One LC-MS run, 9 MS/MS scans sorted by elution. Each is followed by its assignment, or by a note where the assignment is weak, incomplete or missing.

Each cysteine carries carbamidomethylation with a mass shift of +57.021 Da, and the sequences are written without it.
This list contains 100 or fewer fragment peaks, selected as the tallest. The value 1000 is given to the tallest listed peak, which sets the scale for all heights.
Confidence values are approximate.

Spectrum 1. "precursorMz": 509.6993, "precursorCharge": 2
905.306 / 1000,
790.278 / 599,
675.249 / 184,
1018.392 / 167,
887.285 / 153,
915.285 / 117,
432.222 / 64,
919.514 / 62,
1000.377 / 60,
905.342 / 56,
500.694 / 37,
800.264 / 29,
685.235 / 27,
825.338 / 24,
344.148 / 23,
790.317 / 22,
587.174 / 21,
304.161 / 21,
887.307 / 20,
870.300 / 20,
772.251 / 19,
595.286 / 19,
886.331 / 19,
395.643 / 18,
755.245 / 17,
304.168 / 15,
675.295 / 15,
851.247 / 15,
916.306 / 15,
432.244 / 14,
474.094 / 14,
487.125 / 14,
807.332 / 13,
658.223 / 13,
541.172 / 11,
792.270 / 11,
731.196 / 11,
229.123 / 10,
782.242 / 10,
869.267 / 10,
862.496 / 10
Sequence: LDDY(ph)QER
ID confidence: secure
Precursor error: +3.5 ppm | Species: Homo sapiens
Ion assignments:
304.161 → y2+
344.148 → b3+
395.643 → y5++
432.222 → y3+
474.094 → int(DDY(ph))
487.125 → int(DY(ph)Q)
500.694 → parent-H2O++
587.174 → b4+
658.223 → y4-NH3+
675.249 → y4+
790.278 → y5+
887.285 → y6-H2O+
905.306 → y6+
1018.392 → parent+

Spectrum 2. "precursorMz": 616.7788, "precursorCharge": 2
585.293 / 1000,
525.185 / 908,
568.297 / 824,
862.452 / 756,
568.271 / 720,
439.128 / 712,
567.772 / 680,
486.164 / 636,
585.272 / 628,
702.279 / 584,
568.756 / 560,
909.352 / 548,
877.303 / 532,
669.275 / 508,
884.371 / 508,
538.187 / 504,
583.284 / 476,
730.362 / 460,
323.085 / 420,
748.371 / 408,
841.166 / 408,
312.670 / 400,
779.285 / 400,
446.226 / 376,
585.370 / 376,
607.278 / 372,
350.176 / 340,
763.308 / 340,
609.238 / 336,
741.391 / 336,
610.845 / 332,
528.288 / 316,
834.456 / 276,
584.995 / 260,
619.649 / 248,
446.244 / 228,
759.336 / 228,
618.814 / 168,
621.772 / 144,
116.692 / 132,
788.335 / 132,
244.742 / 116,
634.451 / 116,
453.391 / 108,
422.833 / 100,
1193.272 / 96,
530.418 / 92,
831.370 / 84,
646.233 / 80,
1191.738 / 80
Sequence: VGY(ph)HLHPSDK
ID confidence: probable
Precursor error: +3.5 ppm | Species: Homo sapiens
Ion assignments:
446.226 → y4+
583.284 → y5+
884.371 → b7+

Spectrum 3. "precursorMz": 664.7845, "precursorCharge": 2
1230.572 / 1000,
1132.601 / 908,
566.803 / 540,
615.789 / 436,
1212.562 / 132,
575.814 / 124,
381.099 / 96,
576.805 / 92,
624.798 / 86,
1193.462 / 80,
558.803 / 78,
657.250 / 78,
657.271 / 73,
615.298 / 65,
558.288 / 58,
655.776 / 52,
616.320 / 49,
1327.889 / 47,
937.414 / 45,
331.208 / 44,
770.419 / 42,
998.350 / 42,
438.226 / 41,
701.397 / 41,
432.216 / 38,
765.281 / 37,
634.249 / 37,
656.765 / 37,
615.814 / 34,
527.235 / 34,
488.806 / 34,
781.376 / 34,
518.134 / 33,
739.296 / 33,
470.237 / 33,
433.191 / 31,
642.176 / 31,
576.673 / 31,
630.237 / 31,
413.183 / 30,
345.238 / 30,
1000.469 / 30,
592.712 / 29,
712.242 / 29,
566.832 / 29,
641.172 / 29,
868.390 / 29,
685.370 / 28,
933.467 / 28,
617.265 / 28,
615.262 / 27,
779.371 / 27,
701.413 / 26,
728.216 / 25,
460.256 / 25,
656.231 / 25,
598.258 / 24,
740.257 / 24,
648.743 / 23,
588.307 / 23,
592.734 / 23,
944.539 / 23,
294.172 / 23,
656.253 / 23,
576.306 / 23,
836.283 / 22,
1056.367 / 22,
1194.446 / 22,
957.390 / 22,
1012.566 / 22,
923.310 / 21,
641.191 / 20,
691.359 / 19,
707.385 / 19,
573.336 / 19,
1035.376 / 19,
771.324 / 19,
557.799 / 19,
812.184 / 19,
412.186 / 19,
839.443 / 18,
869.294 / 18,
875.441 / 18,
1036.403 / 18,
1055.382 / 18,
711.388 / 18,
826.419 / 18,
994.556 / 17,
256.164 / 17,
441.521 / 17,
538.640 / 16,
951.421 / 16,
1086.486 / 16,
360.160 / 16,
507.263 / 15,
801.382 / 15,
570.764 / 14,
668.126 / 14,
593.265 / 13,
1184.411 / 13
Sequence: RHS(ph)S(ph)QIEGVR
ID confidence: secure
Precursor error: +8.2 ppm | Species: Homo sapiens
Ion assignments:
294.172 → b2+
331.208 → y3+
460.256 → y4+
573.336 → y5+
615.789 → parent-H3PO4++
655.776 → parent-H2O++
656.253 → parent-NH3++
701.397 → y6+
770.419 → y7-H3PO4+
771.324 → b6-H3PO4+
868.390 → y7+
869.294 → b6+
937.414 → y8-H3PO4+
957.390 → b8-H3PO4+
998.350 → b7+
1035.376 → y8+
1055.382 → b8+

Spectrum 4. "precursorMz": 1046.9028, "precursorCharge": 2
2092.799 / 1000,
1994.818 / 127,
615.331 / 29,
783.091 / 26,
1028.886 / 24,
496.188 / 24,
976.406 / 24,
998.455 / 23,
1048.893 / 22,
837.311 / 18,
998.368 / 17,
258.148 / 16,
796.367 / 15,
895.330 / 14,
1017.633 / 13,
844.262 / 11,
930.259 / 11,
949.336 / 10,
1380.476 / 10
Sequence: TRGT(ph)PEDGACEGS(ph)PLEEK
ID confidence: uncertain
Close rivals: T(ph)RGTPEDGACEGS(ph)PLEEK - outside chance
Ion assignments for the leading candidate:
258.148 → y2-H2O+
496.188 → b4+
615.331 → y5+
796.367 → b8-H3PO4+
837.311 → b7+
1380.476 → b13-H3PO4+
2092.799 → parent+

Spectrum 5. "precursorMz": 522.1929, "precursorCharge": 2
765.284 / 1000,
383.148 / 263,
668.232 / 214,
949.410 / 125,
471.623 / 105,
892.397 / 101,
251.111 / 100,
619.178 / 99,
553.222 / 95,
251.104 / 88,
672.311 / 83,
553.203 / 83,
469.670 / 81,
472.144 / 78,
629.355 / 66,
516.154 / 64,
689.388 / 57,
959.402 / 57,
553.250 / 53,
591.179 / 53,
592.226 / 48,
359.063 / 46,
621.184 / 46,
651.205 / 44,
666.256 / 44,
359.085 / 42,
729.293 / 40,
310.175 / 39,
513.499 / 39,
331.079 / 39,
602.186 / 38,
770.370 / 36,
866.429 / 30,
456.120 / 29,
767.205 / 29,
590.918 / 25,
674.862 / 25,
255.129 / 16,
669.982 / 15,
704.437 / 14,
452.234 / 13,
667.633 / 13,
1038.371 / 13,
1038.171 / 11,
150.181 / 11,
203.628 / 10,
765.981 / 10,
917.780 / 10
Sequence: DYPDY(ph)YK
ID confidence: probable
Close rivals: DYPDYY(ph)K - outside chance
Precursor error: +2.6 ppm | Species: Homo sapiens
Ion assignments for the leading candidate:
251.104 → a2+
310.175 → y2+
359.063 → int(DY(ph))
383.148 → y5++
553.203 → y3+
619.178 → int(YPDY(ph))
651.205 → y4-NH3+
668.232 → y4+
765.284 → y5+

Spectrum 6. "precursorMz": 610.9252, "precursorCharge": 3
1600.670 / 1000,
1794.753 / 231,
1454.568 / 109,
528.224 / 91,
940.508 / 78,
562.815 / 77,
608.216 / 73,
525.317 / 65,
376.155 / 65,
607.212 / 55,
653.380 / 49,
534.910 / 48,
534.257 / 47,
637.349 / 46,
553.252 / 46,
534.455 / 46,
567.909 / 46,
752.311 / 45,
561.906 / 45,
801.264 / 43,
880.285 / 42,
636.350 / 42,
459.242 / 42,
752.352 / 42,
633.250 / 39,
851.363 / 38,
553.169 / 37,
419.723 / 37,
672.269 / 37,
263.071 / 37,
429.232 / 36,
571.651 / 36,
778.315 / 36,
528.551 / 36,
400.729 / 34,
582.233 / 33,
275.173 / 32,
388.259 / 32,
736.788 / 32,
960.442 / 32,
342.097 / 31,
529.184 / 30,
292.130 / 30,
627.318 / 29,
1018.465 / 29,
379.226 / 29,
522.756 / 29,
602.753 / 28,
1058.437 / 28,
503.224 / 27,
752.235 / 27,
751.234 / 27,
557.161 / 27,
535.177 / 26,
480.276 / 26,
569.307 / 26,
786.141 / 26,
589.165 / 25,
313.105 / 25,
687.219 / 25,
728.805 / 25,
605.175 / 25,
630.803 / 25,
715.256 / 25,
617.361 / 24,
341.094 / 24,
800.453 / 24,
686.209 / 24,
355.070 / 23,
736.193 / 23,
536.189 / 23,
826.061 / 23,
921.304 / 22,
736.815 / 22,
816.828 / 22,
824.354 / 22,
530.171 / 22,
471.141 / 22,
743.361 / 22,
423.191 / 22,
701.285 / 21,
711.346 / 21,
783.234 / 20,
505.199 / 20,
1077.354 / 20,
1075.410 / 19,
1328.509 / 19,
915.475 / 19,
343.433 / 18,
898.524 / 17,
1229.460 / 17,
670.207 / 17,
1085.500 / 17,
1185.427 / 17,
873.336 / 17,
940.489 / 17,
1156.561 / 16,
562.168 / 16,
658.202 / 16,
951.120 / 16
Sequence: ETPY(ph)SEEDFQHLQK
ID confidence: probable
Precursor error: +1.6 ppm | Species: Homo sapiens
Ion assignments:
275.173 → y2+
388.259 → y3+
400.729 → y6++
522.756 → y8++
525.317 → y4+
528.224 → int(DFQH)
553.169 → b4-H2O+
630.803 → y10++
636.350 → y5-NH3+
653.380 → y5+
658.202 → b5+
686.209 → int(PY(ph)SEE)
752.311 → y11++
800.453 → y6+
851.363 → y13++
915.475 → y7+
1600.670 → y12+

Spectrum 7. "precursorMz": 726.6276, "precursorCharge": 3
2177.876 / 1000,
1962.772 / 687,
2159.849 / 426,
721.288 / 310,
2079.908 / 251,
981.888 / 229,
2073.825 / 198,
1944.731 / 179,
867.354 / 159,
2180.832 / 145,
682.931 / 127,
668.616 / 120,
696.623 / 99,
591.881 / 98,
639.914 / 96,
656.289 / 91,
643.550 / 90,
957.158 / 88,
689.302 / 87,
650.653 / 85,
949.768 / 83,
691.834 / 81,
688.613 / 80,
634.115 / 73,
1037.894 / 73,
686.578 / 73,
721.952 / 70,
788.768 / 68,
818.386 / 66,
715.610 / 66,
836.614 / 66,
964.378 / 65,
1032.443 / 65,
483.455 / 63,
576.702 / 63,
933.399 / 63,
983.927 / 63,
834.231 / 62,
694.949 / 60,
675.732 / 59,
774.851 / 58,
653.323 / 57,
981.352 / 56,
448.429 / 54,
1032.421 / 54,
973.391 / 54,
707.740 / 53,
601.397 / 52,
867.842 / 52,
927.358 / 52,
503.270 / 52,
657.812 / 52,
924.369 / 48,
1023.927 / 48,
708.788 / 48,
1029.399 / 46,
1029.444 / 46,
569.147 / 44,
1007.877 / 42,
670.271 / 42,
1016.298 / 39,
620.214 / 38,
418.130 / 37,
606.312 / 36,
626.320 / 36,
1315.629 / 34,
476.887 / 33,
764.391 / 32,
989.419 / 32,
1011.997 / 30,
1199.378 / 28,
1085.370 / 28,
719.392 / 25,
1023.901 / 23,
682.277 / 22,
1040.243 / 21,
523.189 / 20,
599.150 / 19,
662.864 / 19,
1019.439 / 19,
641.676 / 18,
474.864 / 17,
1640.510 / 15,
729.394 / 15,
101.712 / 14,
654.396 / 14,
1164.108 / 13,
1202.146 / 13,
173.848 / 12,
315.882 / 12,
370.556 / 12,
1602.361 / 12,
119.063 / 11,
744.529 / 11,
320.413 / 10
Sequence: NTDNSEDS(ph)RAEDNFNLEK
ID confidence: favoured
Close rivals: NTDNS(ph)EDSRAEDNFNLEK - outside chance
Species: Homo sapiens
Ion assignments for the leading candidate:
576.702 → b10-H2O++
688.613 → y17+++
707.740 → b12++
764.391 → y6+
774.851 → y13-H3PO4++
867.354 → y14++
924.369 → y15++
981.888 → y16++
1007.877 → b17-NH3++
1023.901 → y17-NH3++
1032.421 → y17++
1962.772 → y16+

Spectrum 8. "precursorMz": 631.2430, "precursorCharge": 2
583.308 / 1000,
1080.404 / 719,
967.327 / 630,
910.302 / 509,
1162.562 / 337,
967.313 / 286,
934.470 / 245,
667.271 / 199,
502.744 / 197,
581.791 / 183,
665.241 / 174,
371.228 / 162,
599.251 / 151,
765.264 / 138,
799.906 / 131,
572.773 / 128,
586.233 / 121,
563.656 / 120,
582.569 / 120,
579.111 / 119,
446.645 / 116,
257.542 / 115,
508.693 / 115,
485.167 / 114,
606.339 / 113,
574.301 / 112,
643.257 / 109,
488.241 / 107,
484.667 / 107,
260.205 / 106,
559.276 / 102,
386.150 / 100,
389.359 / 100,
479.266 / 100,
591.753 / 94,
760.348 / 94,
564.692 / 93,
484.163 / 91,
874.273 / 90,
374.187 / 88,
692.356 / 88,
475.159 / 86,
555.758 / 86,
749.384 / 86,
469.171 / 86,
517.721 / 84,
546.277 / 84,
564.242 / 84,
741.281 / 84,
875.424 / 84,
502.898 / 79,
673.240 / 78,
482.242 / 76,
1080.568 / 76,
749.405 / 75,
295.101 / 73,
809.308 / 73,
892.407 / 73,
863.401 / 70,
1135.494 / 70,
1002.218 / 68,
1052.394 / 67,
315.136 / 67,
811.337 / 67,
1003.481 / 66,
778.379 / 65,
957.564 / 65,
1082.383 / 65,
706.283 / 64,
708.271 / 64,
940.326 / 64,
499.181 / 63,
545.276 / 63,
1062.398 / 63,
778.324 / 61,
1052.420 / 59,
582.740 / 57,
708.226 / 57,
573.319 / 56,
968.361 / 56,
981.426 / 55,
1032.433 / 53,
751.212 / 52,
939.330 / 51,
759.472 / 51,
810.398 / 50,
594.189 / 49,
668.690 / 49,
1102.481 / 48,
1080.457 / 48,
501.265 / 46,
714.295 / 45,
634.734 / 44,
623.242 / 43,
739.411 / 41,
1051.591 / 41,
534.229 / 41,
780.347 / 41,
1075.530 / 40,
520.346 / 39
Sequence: DSHEPTY(ph)GIY
ID confidence: secure
Precursor error: +1.1 ppm | Species: Homo sapiens
Ion assignments:
446.645 → b7-H2O++
469.171 → b4+
475.159 → b8-H2O++
484.163 → b8++
484.667 → b8++ 13C
485.167 → b8++ 13C2
667.271 → b6+
910.302 → b7+
939.330 → a8+
967.313 → b8+
1062.398 → b9-H2O+
1080.404 → b9+

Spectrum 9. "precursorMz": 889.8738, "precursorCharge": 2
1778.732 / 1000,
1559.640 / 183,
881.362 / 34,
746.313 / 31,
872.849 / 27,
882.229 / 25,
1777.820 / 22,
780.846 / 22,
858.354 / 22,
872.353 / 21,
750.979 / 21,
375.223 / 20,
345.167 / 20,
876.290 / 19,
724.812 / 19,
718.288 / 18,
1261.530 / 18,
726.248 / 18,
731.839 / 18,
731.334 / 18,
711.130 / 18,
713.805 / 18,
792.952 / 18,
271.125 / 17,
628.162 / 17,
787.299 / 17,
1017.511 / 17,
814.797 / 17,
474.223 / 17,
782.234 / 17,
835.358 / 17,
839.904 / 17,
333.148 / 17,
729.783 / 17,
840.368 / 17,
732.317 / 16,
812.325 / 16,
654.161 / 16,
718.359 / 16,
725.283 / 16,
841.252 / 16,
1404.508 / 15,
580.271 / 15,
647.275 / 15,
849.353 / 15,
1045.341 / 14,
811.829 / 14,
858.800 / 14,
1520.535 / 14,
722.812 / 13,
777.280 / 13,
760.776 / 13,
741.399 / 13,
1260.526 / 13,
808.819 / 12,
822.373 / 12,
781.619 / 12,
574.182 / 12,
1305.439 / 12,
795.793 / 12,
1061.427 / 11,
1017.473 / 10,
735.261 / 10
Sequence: VGMGSSY(ph)NGQDEVDIK
ID confidence: probable
Precursor error: +5.6 ppm | Species: Homo sapiens
Ion assignments:
375.223 → y3+
718.359 → y6+
746.313 → y13++
811.829 → y14++
812.325 → y14++ 13C
876.290 → b8+
881.362 → parent-NH3++
1017.473 → y9+
1260.526 → y10+
1261.530 → y10+ 13C
1305.439 → b12+
1404.508 → b13+
1778.732 → parent+

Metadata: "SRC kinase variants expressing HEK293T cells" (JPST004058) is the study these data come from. Derived from Homo sapiens. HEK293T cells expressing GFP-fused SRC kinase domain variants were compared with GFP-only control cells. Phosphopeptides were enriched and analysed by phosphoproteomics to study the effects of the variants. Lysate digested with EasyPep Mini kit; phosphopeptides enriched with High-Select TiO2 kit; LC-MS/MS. Experimental condition: strain: HEK293T; material: cell lysate; extract: TiO2 phosphopeptide enrichment. The peptides come from proteins digested with trypsin.